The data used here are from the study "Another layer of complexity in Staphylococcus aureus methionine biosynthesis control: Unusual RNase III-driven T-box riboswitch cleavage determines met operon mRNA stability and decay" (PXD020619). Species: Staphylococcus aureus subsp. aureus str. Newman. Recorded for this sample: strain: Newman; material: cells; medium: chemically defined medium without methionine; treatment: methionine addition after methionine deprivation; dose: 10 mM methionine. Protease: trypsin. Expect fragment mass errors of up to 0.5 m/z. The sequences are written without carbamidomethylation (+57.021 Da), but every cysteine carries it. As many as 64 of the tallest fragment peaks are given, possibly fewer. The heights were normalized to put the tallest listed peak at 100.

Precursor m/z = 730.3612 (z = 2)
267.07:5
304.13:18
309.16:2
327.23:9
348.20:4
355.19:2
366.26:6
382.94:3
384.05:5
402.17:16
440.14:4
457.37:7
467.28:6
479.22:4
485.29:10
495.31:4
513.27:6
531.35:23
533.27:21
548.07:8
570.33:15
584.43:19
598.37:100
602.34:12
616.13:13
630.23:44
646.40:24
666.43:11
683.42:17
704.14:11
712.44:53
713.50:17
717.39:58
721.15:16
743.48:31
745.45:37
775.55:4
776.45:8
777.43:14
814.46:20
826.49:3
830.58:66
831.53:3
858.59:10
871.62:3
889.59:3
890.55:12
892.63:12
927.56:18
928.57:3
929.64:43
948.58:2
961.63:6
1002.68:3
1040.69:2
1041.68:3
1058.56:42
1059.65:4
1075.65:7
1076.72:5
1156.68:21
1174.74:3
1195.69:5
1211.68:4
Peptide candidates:
1. TYHEVIAINDER (99%)
Modified residues: none
Monoisotopic mass: 1458.7103 Da
Matched intensity: 60%
Bond coverage: 9 of 11
Protein: Coenzyme A disulfide reductase (cdr, A6QFI1)
Location: 77-88
Organism: Staphylococcus aureus
Observed mass: 1458.708 Da
Order taken from the database: T1-Y2, E11-R12
Assignments: {"y2": 304.13, "b3": 402.17, "b4-H2O": 513.27, "b4": 531.35, "y4": 533.27, "y10^2": 598.37, "a5": 602.34, "b5": 630.23, "y5": 646.40, "y6": 717.39, "b6": 743.48, "b7": 814.46, "y7": 830.58, "y7 iso1": 831.53, "b8": 927.56, "b8 iso1": 928.57, "y8": 929.64, "y9-H2O": 1040.69, "b9": 1041.68, "y9": 1058.56, "y9 iso1": 1059.65, "b10": 1156.68, "y10": 1195.69}